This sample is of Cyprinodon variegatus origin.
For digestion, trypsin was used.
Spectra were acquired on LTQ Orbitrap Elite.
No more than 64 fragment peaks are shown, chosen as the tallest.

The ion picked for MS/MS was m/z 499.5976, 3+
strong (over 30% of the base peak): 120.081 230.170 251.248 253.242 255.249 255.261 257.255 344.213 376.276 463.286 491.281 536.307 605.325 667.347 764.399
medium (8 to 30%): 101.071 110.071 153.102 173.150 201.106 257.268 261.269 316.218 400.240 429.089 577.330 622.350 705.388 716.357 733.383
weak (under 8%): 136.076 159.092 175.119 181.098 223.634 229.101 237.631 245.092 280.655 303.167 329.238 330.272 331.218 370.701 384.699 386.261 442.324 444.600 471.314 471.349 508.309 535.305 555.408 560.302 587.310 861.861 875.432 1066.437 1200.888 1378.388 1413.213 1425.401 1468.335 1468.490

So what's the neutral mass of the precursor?
From (m/z − 1.00728) × 3 we get 1495.771 Da.

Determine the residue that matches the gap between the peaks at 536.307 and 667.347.
Gap: 131.040 | Match: methionine (M) | Residue mass: 131.040

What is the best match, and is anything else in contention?
[TMT6plex]-NFNQPMC[Carbamidomethyl]K[TMT6plex] (near certain)

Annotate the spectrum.
344.213 (b1), 536.307 (y2), 491.281 (b2), 230.170 (whole tag), 605.325 (b3), 120.081 (immonium F), 376.276 (y1), 667.347 (y3), 764.399 (y4), 463.286 (a2), 733.383 (b4), 101.071 (immonium Q), 705.388 (a4), 201.106 (PM-CO internal), 577.330 (a3), 716.357 (b4-NH3), 316.218 (a1), 587.310 (b3-H2O), 229.101 (PM internal), 875.432 (y5-NH3)